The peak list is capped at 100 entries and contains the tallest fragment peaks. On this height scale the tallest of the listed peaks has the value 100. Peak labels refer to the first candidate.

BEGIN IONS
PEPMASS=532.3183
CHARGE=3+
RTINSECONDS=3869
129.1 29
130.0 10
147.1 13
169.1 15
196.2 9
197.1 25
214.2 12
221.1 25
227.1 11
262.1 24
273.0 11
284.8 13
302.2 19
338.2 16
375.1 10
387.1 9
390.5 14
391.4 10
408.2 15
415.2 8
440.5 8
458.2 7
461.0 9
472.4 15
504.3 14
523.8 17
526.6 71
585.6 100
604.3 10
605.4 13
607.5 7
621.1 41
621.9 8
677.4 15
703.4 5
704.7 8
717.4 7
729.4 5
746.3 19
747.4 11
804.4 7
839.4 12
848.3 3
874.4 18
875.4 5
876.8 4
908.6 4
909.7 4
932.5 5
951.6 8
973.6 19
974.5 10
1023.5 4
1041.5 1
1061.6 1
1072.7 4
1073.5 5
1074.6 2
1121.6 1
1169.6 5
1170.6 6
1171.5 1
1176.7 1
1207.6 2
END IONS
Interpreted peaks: y1+ at 147.1, y2+ at 262.1, y3++ at 196.2, y4+ at 504.3, y6+ at 746.3, y7+ at 874.4, y8+ at 973.6, y9+ at 1072.7, y10+ at 1169.6, y10++ at 585.6, y11++ at 621.1, y12++ at 677.4, y1-H2O+ at 129.1, y6-NH3+ at 729.4, b3-NH3+ at 338.2, b4-H2O+ at 408.2, b6-H2O+ at 604.3, b6-NH3+ at 605.4, b7-H2O+ at 703.4, a2+ at 214.2, p-H2O+++ at 526.6, y6+ M+1 at 747.4, y7+ M+1 at 875.4, y8+ M+1 at 974.5
Likeliest peptide: QLLAPVVKEIIEDK
Confidence: very strong, 99%
PTMs: none
Molecular formula: C73H127N17O22
Calculated mass: 1593.9342 Da
Protein: Ras GTPase-activating-like protein IQGAP2 (Iqgap2, Q3UQ44)
Organism: Mus musculus
Neutral mass: 1593.933 Da
Residues the ladder does not order: Q1-L2, E9-I10

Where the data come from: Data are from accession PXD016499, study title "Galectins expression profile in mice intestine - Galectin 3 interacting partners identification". Sample species: Mus musculus. The sample: strain: C57BL/6; material: jejunum enterocytes. The digest was prepared with trypsin. Which fragmentation method? HCD. The fragment scans are low resolution (about ±0.5 m/z).